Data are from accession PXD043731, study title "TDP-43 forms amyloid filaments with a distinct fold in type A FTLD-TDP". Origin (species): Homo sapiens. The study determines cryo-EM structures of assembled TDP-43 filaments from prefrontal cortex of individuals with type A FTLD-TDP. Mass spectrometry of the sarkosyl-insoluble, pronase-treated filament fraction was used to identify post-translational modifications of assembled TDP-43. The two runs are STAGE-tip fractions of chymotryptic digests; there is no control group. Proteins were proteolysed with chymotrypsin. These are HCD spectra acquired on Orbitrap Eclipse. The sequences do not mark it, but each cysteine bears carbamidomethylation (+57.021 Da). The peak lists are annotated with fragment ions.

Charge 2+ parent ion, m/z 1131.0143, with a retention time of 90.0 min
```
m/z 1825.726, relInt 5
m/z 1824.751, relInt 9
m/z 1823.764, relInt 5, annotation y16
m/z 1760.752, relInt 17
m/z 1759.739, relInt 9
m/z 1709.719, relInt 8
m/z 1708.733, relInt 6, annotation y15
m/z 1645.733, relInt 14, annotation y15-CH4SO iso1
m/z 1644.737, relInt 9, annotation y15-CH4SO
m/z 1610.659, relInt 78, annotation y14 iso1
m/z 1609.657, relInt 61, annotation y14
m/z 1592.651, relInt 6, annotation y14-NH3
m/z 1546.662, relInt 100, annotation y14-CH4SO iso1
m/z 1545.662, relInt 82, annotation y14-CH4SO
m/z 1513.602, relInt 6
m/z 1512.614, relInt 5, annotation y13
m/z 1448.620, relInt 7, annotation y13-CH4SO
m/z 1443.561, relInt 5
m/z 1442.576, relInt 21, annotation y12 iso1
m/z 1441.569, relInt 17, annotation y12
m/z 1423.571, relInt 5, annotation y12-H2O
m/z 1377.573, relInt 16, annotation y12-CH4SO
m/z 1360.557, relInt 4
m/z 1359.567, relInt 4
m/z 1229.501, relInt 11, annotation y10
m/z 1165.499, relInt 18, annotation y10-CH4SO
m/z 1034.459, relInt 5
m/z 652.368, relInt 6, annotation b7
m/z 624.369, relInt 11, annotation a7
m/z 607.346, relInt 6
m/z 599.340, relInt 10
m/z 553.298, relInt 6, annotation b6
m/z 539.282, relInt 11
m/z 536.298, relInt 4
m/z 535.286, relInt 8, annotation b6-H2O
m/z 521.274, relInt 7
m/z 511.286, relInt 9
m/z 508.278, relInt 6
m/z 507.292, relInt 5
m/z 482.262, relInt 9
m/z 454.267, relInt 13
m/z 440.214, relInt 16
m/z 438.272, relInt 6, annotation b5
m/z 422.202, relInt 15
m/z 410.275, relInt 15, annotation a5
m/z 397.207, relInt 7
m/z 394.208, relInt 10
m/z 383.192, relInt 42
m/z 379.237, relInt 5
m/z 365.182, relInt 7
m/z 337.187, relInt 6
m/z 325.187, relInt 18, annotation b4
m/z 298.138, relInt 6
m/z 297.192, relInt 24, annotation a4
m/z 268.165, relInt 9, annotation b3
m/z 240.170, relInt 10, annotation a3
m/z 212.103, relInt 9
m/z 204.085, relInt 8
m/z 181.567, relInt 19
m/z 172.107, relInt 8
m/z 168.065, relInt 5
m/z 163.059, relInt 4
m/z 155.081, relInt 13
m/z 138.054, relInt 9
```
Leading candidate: IGPGIDVPAPDM(+15.99)STGEREMSW (prob. 45%); alternatively IGPGIDVPAPDMSTGEREM(+15.99)SW (prob. 40%)
Same sequence; the site is what is uncertain.
Precursor neutral mass: 2260.014 Da